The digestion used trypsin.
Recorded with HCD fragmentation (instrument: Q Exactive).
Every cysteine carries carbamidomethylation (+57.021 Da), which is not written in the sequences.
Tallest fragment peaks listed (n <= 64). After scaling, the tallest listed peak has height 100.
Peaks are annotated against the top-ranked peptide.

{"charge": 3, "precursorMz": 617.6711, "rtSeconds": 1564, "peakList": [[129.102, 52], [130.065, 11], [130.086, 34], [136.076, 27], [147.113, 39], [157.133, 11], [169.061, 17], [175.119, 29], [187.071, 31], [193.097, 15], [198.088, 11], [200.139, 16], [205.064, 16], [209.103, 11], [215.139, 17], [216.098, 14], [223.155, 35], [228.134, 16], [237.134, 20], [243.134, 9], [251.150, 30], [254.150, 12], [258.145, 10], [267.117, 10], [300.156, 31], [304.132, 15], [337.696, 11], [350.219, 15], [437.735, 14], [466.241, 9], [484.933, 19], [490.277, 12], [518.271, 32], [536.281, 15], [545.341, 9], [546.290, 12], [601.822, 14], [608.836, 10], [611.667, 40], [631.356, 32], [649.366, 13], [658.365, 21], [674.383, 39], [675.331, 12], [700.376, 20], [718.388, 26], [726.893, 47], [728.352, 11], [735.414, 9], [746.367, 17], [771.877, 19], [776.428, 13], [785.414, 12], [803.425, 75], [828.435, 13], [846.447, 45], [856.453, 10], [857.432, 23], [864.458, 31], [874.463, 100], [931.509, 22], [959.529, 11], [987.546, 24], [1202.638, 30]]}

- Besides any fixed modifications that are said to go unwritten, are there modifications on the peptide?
  No, none to report.

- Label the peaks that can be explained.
  147.11,y1
545.34,y4
674.38,y5
337.70,y5²⁺
803.43,y6
874.46,y7
437.74,y7²⁺
987.55,y8
1202.64,y10
601.82,y10²⁺
658.37,y11²⁺
726.89,y12²⁺
776.43,y13²⁺
187.07,b2
300.16,b3
536.28,b5
649.37,b6
864.46,b8
129.10,y1-H2O
130.09,y1-NH3
258.15,y2-H2O
785.41,y6-H2O
856.45,y7-H2O
857.43,y7-NH3
169.06,b2-H2O
518.27,b5-H2O
631.36,b6-H2O
718.39,b7-H2O
846.45,b8-H2O
959.53,b9-H2O
611.67,parent-H2O³⁺
198.09,int SQ-H2O
215.14,int IE-CO
216.10,int SQ
223.16,int HI-CO
237.13,int VH
243.13,int IE
251.15,int HI
350.22,int LVH
466.24,int HISQ

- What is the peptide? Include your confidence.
  EGLVHISQIAEERIEK
Confidence: 99%

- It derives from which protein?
  Polyribonucleotide nucleotidyltransferase (pnp, B6ENE6), residues 647 to 662.

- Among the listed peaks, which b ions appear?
  b2, b3, b5, b6 and b8.